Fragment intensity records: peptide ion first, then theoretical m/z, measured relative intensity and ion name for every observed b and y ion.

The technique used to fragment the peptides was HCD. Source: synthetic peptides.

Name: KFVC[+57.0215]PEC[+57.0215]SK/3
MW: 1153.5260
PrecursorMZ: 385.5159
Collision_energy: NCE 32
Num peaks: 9
147.113 53 y1
234.145 46 y2
276.171 27 b2
310.639 41 y5++
375.239 84 b3
394.175 100 y3
523.218 37 y4
535.270 38 b4
620.271 94 y5

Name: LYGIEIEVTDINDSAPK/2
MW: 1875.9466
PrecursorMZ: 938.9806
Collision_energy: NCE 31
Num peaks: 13
244.166 43 y2
277.155 43 b2
334.176 100 b3
402.235 40 y4
576.303 28 b5
744.389 18 y7
859.416 25 y8
960.463 61 y9
1059.532 54 y10
1188.574 78 y11
1301.658 57 y12
1430.701 70 y13
1600.807 17 y15

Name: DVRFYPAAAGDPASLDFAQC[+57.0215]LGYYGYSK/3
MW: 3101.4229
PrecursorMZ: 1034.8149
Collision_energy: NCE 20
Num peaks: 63
147.113 9 y1
234.145 42 y2
371.204 4 b3
397.208 17 y3
454.230 68 y4
460.735 9 b8++
496.253 6 b9++
518.272 4 b4
524.764 3 b10++
555.750 3 y9++
582.278 10 b11++
617.293 55 y5
619.779 13 y10++
630.804 16 b12++
655.298 5 y11++
666.323 12 b13++
681.336 41 b5
709.839 13 b14++
728.832 7 y12++
766.381 7 b15++
778.388 3 b6
780.356 24 y6
786.345 3 y13++
823.894 18 b16++
837.378 90 y7
842.887 4 y14++
849.425 19 b7
886.403 6 y15++
897.428 30 b17++
920.462 32 b8
932.947 36 b18++
950.462 40 y8
970.448 45 y17++
991.500 28 b9
996.976 18 b19++
1027.962 2 y18++
1048.521 13 b10
1056.473 6 y19++
1076.991 23 b20++
1091.991 7 y20++
1110.492 58 y9
1127.510 3 y21++
1133.533 19 b21++
1162.044 17 b22++
1163.548 100 b11
1211.555 7 y23++
1238.551 46 y10
1243.576 17 b23++
1309.588 34 y11
1325.108 10 b24++
1331.638 17 b13
1353.618 4 b25++
1418.670 6 b14
1435.150 5 b26++
1456.657 18 y12
1531.754 7 b15
1571.683 31 y13
1646.781 6 b16
1684.768 6 y14
1771.800 5 y15
1793.849 5 b17
1864.886 5 b18
1939.890 4 y17

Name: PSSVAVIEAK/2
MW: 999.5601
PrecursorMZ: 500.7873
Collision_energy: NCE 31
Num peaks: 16
147.113 21 y1
185.092 51 b2
218.150 38 y2
272.124 19 b3
347.193 19 y3
371.193 13 b4
442.230 13 b5
460.277 27 y4
541.298 15 b6
559.345 23 y5
630.382 64 y6
654.382 5 b7
729.451 22 y7
783.425 6 b8
816.483 78 y8
903.515 100 y9

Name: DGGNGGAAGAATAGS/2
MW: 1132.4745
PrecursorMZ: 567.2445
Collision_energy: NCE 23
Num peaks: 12
106.050 72 y1
163.071 100 y2
234.108 46 y3
335.156 50 y4
344.120 29 b4
406.193 34 y5
529.200 25 b7
605.289 26 y8
728.296 39 b10
799.333 33 b11
900.381 40 b12
971.418 31 b13

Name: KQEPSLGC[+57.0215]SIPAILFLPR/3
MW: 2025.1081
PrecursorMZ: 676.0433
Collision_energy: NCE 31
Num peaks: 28
175.119 2 y1
257.161 1 b2
272.172 7 y2
342.190 1 b6++
370.701 7 b7++
385.256 6 y3
386.203 7 b3
450.716 1 b8++
463.795 21 y8++
483.256 2 b4
520.337 1 y9++
532.324 22 y4
550.774 2 b10++
570.288 3 b5
599.300 1 b11++
634.819 2 b12++
645.408 21 y5
683.372 8 b6
740.394 4 b7
758.492 15 y6
829.529 10 y7
900.424 3 b8
926.582 100 y8
987.456 15 b9
1039.666 1 y9
1100.541 14 b10
1126.698 2 y10
1268.630 1 b12

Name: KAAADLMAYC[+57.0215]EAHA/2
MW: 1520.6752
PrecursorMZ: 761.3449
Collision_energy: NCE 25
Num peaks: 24
200.139 20 b2
227.114 94 y2
271.176 19 b3
298.151 28 y3
342.214 24 b4
427.194 9 y4
457.241 39 b5
570.325 40 b6
587.224 28 y5
701.365 37 b7
716.821 100 b13++
750.288 55 y6
772.402 33 b8
821.325 74 y7
935.466 21 b9
952.365 74 y8
1065.449 50 y9
1095.496 7 b10
1180.476 33 y10
1224.539 17 b11
1251.513 20 y11
1295.576 45 b12
1322.550 38 y12
1393.588 25 y13

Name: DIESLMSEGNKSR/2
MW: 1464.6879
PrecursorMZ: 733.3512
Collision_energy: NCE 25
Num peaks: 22
175.119 7 y1
229.118 28 b2
262.151 11 y2
358.161 20 b3
390.246 7 y3
445.193 25 b4
454.716 4 y8++
504.289 4 y4
511.258 10 y9++
554.774 44 y10++
558.277 15 b5
561.310 29 y5
619.296 67 y11++
675.838 32 y12++
689.317 12 b6
690.353 23 y6
776.349 6 b7
777.385 85 y7
908.425 100 y8
1021.510 24 y9
1108.542 31 y10
1237.584 19 y11

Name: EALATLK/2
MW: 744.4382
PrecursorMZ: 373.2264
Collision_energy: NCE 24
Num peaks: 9
147.113 37 y1
201.087 7 b2
260.197 26 y2
273.186 26 y5++
361.245 71 y3
432.282 100 y4
545.366 38 y5
599.340 5 b6
616.403 8 y6

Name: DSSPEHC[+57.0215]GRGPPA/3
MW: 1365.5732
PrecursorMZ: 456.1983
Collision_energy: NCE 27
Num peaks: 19
187.108 4 y2
203.066 13 b2
284.160 2 y3
290.098 1 b3
341.182 1 y4
357.671 1 y7++
426.201 15 y8++
490.722 6 y9++
497.283 1 y5
513.707 1 b9++
539.248 91 y10++
542.217 3 b10++
554.305 4 y6
582.764 100 y11++
590.744 4 b11++
626.280 11 y12++
714.335 7 y7
851.394 4 y8
980.437 1 y9